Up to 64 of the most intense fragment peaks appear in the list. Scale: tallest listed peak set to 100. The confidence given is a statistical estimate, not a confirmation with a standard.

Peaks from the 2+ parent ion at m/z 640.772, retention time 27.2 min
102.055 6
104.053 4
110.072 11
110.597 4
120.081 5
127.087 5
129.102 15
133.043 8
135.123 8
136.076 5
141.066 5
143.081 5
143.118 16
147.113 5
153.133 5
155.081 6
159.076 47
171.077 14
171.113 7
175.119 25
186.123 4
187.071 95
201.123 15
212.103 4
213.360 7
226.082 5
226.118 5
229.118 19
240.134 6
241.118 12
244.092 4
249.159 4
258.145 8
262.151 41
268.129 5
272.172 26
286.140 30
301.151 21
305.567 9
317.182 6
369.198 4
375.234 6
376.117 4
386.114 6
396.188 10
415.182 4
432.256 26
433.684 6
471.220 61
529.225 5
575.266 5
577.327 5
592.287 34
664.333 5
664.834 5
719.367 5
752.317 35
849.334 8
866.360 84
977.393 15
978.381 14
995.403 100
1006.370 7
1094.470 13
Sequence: DAVENC(cam)C(cam)GISR
Confidence: 0.99
Runners-up: none
Backbone bonds with an ion: 9 of 10
Fragment annotation: {"175.12": "y1", "262.15": "y2", "375.23": "y3", "432.26": "y4", "592.29": "y5", "752.32": "y6", "866.36": "y7", "433.68": "y7++", "995.40": "y8", "1094.47": "y9", "187.07": "b2", "286.14": "b3", "415.18": "b4", "529.23": "b5", "575.27": "y5-NH3", "849.33": "y7-NH3", "977.39": "y8-H2O", "978.38": "y8-NH3", "268.13": "b3-H2O", "159.08": "a2", "258.15": "a3", "143.12": "internal AV-CO", "171.11": "internal AV", "201.12": "internal IS", "226.08": "internal EN-H2O", "229.12": "internal VE", "244.09": "internal EN", "102.06": "immonium E", "133.04": "immonium C(cam)"}

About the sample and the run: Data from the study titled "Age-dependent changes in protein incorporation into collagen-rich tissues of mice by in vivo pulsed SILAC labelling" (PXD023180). The sample material stems from Mus musculus. Sample conditions: treatment: pulsed SILAC heavy lysine diet. The protease here was trypsin. Fragmentation = HCD.